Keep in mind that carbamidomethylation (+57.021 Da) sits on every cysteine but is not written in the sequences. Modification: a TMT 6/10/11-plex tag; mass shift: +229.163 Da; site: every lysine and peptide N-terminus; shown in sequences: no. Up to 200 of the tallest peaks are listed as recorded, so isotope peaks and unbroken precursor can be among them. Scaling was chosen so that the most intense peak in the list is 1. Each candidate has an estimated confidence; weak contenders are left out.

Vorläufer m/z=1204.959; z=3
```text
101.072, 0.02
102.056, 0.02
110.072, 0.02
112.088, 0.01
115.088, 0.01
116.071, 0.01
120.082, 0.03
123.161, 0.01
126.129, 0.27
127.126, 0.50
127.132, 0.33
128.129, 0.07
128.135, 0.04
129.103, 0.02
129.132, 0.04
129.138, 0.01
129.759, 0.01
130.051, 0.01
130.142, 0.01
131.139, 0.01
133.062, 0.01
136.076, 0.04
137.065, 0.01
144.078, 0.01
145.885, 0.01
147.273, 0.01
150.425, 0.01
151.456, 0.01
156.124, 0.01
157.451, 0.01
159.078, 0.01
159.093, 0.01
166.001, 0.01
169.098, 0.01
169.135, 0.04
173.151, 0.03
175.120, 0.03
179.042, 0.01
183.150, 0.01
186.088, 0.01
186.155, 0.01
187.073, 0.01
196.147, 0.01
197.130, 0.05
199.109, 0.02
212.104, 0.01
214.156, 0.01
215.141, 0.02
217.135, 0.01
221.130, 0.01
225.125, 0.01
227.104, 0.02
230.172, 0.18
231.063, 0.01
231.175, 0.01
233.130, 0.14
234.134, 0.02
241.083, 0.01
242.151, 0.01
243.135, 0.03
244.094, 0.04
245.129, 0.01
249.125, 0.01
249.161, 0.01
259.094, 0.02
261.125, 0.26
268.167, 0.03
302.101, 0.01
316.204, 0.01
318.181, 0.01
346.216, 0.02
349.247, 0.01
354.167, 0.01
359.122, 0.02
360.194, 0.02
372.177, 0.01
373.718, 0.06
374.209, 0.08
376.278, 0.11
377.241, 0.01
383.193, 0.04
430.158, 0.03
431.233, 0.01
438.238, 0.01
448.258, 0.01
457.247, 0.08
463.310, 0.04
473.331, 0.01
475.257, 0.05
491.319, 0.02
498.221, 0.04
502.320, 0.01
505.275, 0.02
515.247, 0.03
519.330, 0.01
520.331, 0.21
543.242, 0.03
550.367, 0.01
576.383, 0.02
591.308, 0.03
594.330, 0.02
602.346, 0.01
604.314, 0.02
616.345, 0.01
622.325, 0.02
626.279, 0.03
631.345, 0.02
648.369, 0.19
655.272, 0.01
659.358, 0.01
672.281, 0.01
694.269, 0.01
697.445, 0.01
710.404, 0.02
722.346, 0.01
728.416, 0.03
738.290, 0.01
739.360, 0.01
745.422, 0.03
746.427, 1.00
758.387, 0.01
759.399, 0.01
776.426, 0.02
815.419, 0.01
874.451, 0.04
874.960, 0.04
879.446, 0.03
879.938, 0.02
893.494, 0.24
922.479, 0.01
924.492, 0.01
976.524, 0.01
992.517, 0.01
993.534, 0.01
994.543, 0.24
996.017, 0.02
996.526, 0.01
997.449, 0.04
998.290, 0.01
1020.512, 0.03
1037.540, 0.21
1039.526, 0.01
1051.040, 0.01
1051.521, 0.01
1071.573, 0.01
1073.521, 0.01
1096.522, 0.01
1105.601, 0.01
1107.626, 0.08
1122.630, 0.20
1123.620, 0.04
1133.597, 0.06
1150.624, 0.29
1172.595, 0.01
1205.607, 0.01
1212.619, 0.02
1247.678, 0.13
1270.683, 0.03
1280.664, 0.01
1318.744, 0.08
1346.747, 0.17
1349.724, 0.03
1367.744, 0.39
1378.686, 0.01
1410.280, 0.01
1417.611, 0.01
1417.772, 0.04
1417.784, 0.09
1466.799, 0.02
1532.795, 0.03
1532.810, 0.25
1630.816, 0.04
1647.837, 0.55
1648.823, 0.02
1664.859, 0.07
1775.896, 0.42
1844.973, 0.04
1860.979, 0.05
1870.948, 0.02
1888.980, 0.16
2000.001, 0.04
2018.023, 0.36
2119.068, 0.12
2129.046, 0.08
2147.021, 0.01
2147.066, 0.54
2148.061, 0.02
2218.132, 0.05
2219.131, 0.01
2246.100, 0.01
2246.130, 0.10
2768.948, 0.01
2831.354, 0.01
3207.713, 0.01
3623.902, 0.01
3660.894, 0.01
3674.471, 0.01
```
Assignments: 376.278 y1, 463.310 y2, 520.331 y3, 746.427 y5, 373.718 y5++, 893.494 y6, 994.543 y7, 1107.626 y8, 1270.683 y9, 1367.744 y10, 377.241 b1, 648.369 b3, 776.426 b4, 1037.540 b6, 1150.624 b7, 1247.678 b8, 1346.747 b9, 1417.784 b10, 1532.810 b11, 1647.837 b12, 1775.896 b13, 1888.980 b14, 2018.023 b15, 2147.066 b16, 2246.130 b17, 502.320 y3-H2O, 728.416 y5-H2O, 976.524 y7-H2O, 1349.724 y10-H2O, 631.345 b3-NH3, 759.399 b4-NH3, 1020.512 b6-NH3, 1133.597 b7-NH3, 1630.816 b12-NH3, 815.419 b12-H2O++, 879.446 b13-H2O++, 2000.001 b15-H2O, 2129.046 b16-H2O, 349.247 a1, 1122.630 a7, 1318.744 a9, 1860.979 a14, 2119.068 a16, 2218.132 a17, 159.078 int(AD-CO), 169.135 int(PV-CO), 187.073 int(AD), 197.130 int(PV), 199.109 int(PE-CO), 214.156 int(QL-CO), 215.141 int(IT), 217.135 int(FP-CO), 221.130 int(TF-CO), 225.125 int(LE-H2O), 227.104 int(PE), 231.063 int(DD), 233.130 int(PY-CO), 241.083 int(EE-H2O), 242.151 int(QL), 243.135 int(LE), 244.094 int(DQ), 245.129 int(FP), 249.125 int(TF), 259.094 int(EE), 261.125 int(PY), 268.167 int(PVA), 302.101 int(ADD), 354.167 int(LEE-H2O), 359.122 int(DDQ), 360.194 int(VPY), 372.177 int(LEE), 374.209 int(PYI), 383.193 int(PVAD), 430.158 int(ADDQ), 475.257 int(PYIT), 498.221 int(PVADD), 622.325 int(PYITF), 626.279 int(PVADDQ), 101.072 Q immonium, 102.056 E immonium, 112.088 R-NH3 immonium, 120.082 F immonium, 136.076 Y immonium, 230.172 whole tag, 126.129 tag reporter, 127.126 tag reporter, 127.132 tag reporter, 128.129 tag reporter, 128.135 tag reporter, 129.132 tag reporter, 129.138 tag reporter, 130.142 tag reporter, 131.139 tag reporter, 231.175 whole tag M+1, 234.134 int(PY-CO) M+1, 2148.061 b16 M+1, 2219.131 a17 M+1
Proposed peptides:
1. FRDQFNLPVADDQLEEVPYITFPEGSK, 50%
2. FRDQFNIPVADDQLEEVPYITFPEGSK, 50%
Neutral mass: 3611.855 Da

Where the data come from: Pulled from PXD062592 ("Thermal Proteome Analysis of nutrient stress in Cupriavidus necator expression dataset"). Species sampled: Cupriavidus necator H16. Sample conditions: strain: H16; material: cells. Proteins were cut into peptides with trypsin. Note that the instrument was Q Exactive. These are deconvoluted peaks, so an ion of higher charge, the precursor included, can appear at its 1+ m/z.